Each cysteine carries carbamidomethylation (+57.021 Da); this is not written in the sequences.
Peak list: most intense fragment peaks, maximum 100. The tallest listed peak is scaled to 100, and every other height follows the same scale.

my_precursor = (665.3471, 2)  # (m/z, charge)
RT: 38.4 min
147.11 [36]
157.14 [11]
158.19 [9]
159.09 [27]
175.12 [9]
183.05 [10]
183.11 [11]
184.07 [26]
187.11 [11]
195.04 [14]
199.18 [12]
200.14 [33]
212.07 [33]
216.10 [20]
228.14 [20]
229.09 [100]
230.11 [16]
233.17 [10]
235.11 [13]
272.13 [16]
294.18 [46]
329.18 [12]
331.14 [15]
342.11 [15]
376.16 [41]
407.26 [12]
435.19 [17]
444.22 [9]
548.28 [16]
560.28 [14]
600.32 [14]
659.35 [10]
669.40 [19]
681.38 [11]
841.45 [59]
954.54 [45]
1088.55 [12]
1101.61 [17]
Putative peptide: NNFLGDVYIFK
Match confidence: 0.99
Formula: C64H92N14O17
Calculated monoisotopic mass: 1328.6765 Da
Precursor error: +2.4 ppm
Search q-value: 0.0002
Neutral mass: 1328.680 Da
Assigned peaks:
y1 147.11
b2-NH3 212.07
b2 229.09
int(GDV) 272.13
y2 294.18
b3 376.16
y3 407.26
int(GDVY) 435.19
y5 669.40
y7 841.45
y8 954.54
y9 1101.61

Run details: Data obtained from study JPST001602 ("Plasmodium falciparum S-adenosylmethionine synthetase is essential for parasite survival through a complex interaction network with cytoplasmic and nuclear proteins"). Sample details: organism: Plasmodium falciparum; strain: NF54; extract: streptavidin pull-down of biotinylated proteins; method: nanoLC-MS/MS Orbitrap Exploris 480 DDA positive mode. The proteins were cleaved with trypsin. Fragmentation: HCD.